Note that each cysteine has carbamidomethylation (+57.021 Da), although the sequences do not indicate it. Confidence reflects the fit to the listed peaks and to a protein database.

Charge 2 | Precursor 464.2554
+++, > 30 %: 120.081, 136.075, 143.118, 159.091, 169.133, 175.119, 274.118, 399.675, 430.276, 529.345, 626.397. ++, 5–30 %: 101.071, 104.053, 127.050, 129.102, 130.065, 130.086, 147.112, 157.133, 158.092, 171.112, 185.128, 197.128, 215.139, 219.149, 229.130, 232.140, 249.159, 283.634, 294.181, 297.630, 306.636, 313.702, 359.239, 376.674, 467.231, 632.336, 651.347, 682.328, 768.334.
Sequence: N(-nh3)GFPVALAR 70%
Precursor neutral mass: 926.496 Da
Ion assignments:
120.081 imm F
127.050 a2+
143.118 int VA-CO
157.133 int AL-CO
158.092 y1-NH3+
169.133 int PV-CO
171.112 int VA
175.119 y1+
185.128 int AL
197.128 int PV
229.130 y2-NH3+
274.118 a3+
313.702 y6++
359.239 y3+
430.276 y4+
529.345 y5+
626.397 y6+

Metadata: Species listed for the study: Mycobacterium tuberculosis and Homo sapiens. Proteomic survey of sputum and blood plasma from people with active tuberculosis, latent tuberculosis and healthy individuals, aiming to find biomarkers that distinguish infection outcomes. Experimental condition: extract: FASP tryptic digest. The digesting enzyme was trypsin. Instrument: Q Exactive (fragmentation by HCD).